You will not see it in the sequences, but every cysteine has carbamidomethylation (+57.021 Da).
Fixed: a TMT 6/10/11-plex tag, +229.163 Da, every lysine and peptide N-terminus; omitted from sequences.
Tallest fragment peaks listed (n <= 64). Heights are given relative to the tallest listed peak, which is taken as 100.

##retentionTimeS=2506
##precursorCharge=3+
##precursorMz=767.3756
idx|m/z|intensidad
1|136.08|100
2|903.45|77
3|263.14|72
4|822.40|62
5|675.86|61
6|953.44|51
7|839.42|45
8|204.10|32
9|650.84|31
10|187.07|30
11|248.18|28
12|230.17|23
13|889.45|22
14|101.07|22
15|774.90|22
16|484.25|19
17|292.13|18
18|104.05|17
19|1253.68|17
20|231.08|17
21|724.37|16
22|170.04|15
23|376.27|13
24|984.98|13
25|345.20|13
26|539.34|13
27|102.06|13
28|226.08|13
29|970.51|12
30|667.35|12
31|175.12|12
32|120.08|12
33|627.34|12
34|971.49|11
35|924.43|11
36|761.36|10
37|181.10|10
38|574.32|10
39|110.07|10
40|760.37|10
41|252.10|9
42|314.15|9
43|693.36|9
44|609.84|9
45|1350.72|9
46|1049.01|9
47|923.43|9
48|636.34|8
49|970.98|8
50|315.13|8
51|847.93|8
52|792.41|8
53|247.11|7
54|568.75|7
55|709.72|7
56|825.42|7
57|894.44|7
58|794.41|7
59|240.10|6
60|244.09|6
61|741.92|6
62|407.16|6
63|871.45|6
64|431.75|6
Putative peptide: DFLTRPPEDFTEQYQNA (99%)
PTMs: only the fixed ones | Formula: C100[13C]4H151N24[15N]O34 | Explained intensity: 42% | Source protein: Type IV pili twitching motility protein PilT (DQK91_14975, A0A6P1ZDP4) | Location: 348-364 | Protein's organism: Oceanidesulfovibrio marinus | Observed mass: 2299.105 Da | Order not fixed by the main ion series: F2-R5, P6-D9, N16-A17
Identified fragments: 101.07 is imm Q; 102.06 is imm E; 120.08 is imm F; 136.08 is imm Y; 187.07 is y2-NH3; 204.10 is y2; 230.17 is cleaved tag; 314.15 is y3-H2O; 315.13 is y3-NH3; 345.20 is b1; 431.75 is b5++; 650.84 is b9++; 724.37 is b10++; 761.36 is prec-H2O+++; 774.90 is b11++; 839.42 is b12++; 894.44 is b13-H2O++; 903.45 is b13++; 984.98 is b14++; 1049.01 is b15++

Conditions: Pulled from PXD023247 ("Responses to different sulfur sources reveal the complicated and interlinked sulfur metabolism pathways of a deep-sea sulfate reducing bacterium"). Organism of origin: Oceanidesulfovibrio marinus. Conditions of this sample: run type: fraction series; strain: CS1; material: cells. Digestion: trypsin. Fragmentation was carried out by HCD, with Q Exactive Plus as the instrument.